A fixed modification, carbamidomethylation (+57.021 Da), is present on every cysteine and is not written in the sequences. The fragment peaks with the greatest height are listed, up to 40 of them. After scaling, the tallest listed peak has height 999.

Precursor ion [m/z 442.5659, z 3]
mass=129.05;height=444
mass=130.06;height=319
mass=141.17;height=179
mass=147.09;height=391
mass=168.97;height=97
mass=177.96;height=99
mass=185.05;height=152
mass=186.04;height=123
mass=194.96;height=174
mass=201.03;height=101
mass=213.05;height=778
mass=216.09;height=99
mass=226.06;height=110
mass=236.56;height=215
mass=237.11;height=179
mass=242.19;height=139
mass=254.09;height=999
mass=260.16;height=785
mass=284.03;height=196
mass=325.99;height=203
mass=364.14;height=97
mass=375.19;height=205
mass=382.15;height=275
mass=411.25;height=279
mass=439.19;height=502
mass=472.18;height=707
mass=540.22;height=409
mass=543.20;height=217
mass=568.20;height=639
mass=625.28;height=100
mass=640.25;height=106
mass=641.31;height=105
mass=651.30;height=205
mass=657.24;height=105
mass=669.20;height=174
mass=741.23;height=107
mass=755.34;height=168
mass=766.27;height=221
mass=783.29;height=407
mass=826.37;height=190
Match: RPQGETNAPDLK - 99%
Mods: none
Elemental formula: C55H92N18O20
Monoisotopic mass: 1324.6735 Da
Precursor error: +1.8 ppm
Explained intensity: 67%
Bond coverage: 10 of 11
Measured neutral mass: 1324.676 Da
What each peak is: 129.05 -> a1 or y1-18, 147.09 -> y1, 226.06 -> a2, 236.56 -> y4(2+), 242.19 -> y2-18, 254.09 -> b2, 260.16 -> y2, 364.14 -> b3-18, 375.19 -> y3, 382.15 -> b3, 439.19 -> b4, 472.18 -> y4, 540.22 -> a5, 543.20 -> y5, 568.20 -> b5, 640.25 -> y6-17, 651.30 -> b6-18, 657.24 -> y6, 669.20 -> b6, 766.27 -> b7-17, 783.29 -> b7

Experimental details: Cleaved with trypsin. Fragmented by HCD. Fragment masses are of low resolution, good to about 0.5 m/z.